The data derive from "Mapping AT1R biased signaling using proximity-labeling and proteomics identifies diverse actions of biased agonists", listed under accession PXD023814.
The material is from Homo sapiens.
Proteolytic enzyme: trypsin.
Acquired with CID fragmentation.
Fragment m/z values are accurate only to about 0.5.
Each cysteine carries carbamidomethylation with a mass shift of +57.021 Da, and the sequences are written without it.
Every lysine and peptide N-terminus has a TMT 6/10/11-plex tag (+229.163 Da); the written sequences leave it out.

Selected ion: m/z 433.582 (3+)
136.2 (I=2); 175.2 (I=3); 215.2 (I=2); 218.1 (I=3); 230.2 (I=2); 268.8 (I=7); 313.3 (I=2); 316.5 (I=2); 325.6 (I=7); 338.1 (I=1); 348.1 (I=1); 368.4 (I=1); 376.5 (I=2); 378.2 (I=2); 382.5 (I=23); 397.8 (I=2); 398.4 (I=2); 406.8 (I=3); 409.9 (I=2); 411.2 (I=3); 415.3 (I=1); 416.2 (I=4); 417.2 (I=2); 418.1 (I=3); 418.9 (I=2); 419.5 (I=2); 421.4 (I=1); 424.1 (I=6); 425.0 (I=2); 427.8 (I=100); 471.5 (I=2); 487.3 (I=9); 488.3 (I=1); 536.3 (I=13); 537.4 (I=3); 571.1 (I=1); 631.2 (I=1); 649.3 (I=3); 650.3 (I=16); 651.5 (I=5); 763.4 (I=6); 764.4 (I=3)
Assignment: GTVYLTPYR
Conf.: 99%
Formula: C58[13C]4H96N13[15N]O16; Calculated monoisotopic mass: 1297.7233 Da; Intensity explained: 76%; Bonds covered: 5 of 8; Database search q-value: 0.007; Protein: WW domain-binding protein 2 (WBP2, Q969T9); Residues: 48-56; Species: Homo sapiens; Stretches of unproven order: G1-V3, P7-Y8
Assignments:
- 175.2: y1
- 218.1: y3^2
- 536.3: y4
- 268.8: y4^2
- 649.3: y5
- 406.8: y6^2
- 487.3: b3
- 650.3: b4
- 763.4: b5
- 382.5: b5^2
- 427.8: prec-18^3
- 488.3: b3 iso1
- 537.4: y4 iso1
- 651.5: b4 iso1
- 764.4: b5 iso1